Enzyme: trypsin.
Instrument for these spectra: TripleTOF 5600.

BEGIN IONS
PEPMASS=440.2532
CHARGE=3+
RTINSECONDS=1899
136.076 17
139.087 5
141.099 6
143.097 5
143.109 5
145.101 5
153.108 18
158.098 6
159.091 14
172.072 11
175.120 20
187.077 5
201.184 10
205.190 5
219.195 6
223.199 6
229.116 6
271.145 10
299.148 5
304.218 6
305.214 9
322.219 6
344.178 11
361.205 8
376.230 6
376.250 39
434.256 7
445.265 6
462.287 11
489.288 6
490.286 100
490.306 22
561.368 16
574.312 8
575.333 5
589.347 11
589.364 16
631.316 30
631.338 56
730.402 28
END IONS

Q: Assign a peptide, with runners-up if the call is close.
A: [iTRAQ8plex]-ANVVGNVWR
Confidence in the match: very strong
Other contenders: -

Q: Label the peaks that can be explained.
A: y_1 +R (175.120) | y_2 +W (361.205) | y_4 +NV (574.312) | y_5 +G (631.338) | y_6 +V (730.402) | b_1 +[iTRAQ8plex]-A (376.250) | b_2 +N (490.286) | b_3 +V (589.364) | y_2-NH3 (344.178) | a_3 (561.368) | precursor-H2O+++ (434.256) | internal-GN (172.072) | imm(W) (159.091) | cleaved tag (305.214)

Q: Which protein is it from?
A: Mannosyl-oligosaccharide glucosidase (MOGS, A0ABI7Y258), residues 788 to 796.

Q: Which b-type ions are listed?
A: b1, b2 and b3.

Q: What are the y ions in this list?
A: y1, y2, y4, y5 and y6.